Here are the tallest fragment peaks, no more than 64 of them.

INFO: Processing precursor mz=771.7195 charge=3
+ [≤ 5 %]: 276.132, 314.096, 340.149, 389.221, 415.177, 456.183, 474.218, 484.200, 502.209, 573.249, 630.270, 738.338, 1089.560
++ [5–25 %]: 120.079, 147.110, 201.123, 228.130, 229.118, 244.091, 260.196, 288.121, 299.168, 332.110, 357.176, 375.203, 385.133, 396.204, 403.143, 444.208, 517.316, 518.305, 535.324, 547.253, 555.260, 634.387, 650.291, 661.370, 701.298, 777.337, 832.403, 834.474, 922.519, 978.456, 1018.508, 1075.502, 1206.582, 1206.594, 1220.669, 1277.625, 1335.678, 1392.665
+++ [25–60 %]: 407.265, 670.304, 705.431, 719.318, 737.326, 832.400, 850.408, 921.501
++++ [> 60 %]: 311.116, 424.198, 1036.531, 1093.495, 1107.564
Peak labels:
ion	m/z
y1 +K	147.11
y2 +L	260.20
y3 +F	407.27
y4 +Q	535.32
y5 +V	634.39
y6 +A	705.43
y7 +E	834.47
y8 +S	921.50
y9 +D	1036.53
y10 +A	1107.56
y11 +L	1220.67
y12 +D	1335.68
b2 +[+42.0106]-MH	311.12
b3 +I	424.20
b5 +PE	650.29
b6 +S	737.33
b7 +L	850.41
b8 +Q	978.46
b9 +D	1093.50
b9 2+	547.25
b10 +L	1206.58
b11 +A	1277.63
b12 +D	1392.67
y4-NH3	518.31
y9-H2O	1018.51
y10-H2O	1089.56
b6-H2O	719.32
b7-H2O	832.40
b9-H2O	1075.50
a3	396.20
internal SL	201.12
internal DL	229.12
internal QD	244.09
internal QF	276.13
internal AVQ	299.17
internal DSE-H2O	314.10
internal DSE	332.11
internal LQD	357.18
internal VQF	375.20
internal ADSE	403.14
internal SLQD	444.21
internal PESLQD	670.30
imm F	120.08
Assignment: [+42.0106]-MHIPESLQDLADSEAVQFLK [99%]
PTMs: acetylation on the N-terminus | Bonds covered: 17 of 19 | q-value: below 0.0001 | Measured neutral mass: 2312.137 Da | Order taken from the database: M1-H2, P4-E5

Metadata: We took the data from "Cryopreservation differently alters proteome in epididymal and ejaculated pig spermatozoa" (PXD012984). The sample was taken from Sus scrofa domesticus. The sample: material: spermatozoa. Proteolytic enzyme: trypsin. The instrument was TripleTOF 5600.